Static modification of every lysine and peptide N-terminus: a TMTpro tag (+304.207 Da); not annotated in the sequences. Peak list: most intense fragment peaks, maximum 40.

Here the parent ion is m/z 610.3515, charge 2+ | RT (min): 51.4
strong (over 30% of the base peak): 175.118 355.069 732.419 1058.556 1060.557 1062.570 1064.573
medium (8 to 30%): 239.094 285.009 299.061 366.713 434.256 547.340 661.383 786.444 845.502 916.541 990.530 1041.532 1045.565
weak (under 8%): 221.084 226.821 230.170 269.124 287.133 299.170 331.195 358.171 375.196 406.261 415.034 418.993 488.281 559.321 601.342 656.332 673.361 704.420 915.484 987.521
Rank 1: EINALAER
Match probability: 99%
Runners-up: -
Chemical formula: C46[13C]7H91N13[15N]2O17; Calculated mass: 1218.6893 Da; Precursor mass error: -0.7 ppm; Matched intensity: 33%; Bond coverage: 7 of 7; Protein match: Swiss Army Knife 2H phosphoesterase domain-containing protein (Bd2054, Q6MLF7); Precursor neutral mass: 1218.688 Da
Fragment assignments: y1 (175.118), y2-NH3 (287.133), INA internal (299.170), y3-NH3 (358.171), y3 (375.196), a1 (406.261), b1 (434.256), y4 (488.281), b2 (547.340), y5 (559.321), prec-H2O 2+ (601.342), y6-NH3 (656.332), b3 (661.383), y6 (673.361), a4 (704.420), b4 (732.419), y7 (786.444), b5 (845.502), b6 (916.541)

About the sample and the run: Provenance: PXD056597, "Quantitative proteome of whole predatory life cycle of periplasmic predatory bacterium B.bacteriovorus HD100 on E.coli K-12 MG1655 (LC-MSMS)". The sample was obtained from Bdellovibrio bacteriovorus HD100. Experimental condition: strain: HD100 and K-12 MG1655; material: cell pellet; genotype: wild type; medium: Ca/HEPES buffer. Digestion enzyme: trypsin. Analysis was carried out on Orbitrap Fusion Lumos.